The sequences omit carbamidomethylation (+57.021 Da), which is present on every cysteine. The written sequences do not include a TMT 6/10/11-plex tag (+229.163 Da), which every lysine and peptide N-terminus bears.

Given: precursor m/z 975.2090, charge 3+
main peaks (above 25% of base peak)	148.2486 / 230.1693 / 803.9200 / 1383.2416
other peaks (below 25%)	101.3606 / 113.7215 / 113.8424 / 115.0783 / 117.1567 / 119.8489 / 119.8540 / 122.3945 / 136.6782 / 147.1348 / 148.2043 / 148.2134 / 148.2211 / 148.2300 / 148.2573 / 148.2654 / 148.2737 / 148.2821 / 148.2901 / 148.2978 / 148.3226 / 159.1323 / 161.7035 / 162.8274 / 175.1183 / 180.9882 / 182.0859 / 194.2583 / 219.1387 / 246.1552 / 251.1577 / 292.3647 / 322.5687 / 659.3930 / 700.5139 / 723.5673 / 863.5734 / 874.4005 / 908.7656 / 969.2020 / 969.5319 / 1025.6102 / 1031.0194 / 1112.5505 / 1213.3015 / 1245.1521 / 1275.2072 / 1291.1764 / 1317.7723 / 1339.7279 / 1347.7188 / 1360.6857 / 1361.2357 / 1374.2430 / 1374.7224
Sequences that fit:
#1 LKYPLEDFVKENQQEEAR - 99%
PTMs: only the fixed ones
Molecular formula: C123[13C]12H214N29[15N]3O39
Share of listed intensity explained: 39%
Cleavages seen: 9 of 17
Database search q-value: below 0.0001
Protein match: 4-aminobutyrate aminotransferase, mitochondrial (ABAT, A0ABI7WPM3)
Residues: 251-268
Stretches of unproven order: P4-D7, F8-V9, K10-E11, N12-E15
Peak assignments:
y1	175.1183
whole tag	230.1693
y2	246.1552
b7(2+)	659.3930
b2	700.5139
y11(2+)	803.9200
b3	863.5734
y7	874.4005
precursor-H2O(3+)	969.2020
precursor-NH3(3+)	969.5319
b11(2+)	1025.6102
y15(2+)	1031.0194
y16(2+)	1112.5505
b15(2+)	1275.2072
y17(2+)	1291.1764
b7	1317.7723
b16(2+)	1339.7279
y9	1360.6857

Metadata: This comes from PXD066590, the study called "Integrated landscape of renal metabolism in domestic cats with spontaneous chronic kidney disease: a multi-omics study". Source organism: Felis catus. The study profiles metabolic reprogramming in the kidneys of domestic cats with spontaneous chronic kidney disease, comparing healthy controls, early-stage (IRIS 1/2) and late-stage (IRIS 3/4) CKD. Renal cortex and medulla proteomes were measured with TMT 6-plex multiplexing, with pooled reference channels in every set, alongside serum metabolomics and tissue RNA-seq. Peptides were generated by digestion with trypsin. The experiment used Orbitrap Fusion Lumos as its mass spectrometer.